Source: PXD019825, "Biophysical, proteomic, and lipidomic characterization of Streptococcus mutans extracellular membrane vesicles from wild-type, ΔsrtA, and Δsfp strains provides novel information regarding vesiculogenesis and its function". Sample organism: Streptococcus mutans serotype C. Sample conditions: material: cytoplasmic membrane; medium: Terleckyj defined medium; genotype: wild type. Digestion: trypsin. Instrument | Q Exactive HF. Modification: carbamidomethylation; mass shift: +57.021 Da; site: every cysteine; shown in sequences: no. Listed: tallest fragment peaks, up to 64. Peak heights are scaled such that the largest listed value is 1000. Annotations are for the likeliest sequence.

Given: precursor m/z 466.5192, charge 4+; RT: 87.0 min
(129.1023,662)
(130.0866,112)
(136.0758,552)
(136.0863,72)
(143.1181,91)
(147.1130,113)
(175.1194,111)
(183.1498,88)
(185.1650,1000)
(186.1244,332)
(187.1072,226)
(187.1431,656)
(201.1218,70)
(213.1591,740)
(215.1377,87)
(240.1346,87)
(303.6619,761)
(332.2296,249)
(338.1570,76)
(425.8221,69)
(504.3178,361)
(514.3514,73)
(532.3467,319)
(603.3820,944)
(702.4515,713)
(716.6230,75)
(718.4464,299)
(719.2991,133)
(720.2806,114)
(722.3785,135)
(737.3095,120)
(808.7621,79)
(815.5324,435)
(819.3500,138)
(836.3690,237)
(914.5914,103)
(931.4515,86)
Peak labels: 147.1130: y1; 332.2296: y3; 532.3467: y5; 603.3820: y6; 702.4515: y7; 815.5324: y8; 514.3514: y10++; 737.3095: b6; 836.3690: b7; 129.1023: y1-H2O; 130.0866: y1-NH3; 240.1346: b2-NH3; 719.2991: b6-H2O; 720.2806: b6-NH3; 819.3500: b7-NH3; 931.4515: b8-H2O; 185.1650: VL-CO internal; 186.1244: GK internal; 201.1218: SI internal; 213.1591: VL internal; 136.0758: immonium Y
Best match: QKDYSDVLVLVASIGKK - 99%
Modifications: none | Molecular formula: C84H143N21O26 | Precursor mass error: -1.9 ppm | Intensity explained: 69% | Bond coverage: 8 of 16 | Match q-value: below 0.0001 | Source protein: Alanine--tRNA ligase (alaS, Q8CWY0) | Location: 799-815 | Taxon: Streptococcus mutans | Precursor neutral mass: 1862.048 Da | Stretches of unproven order: Q1-D6, L8-V9, S13-I14, G15-K16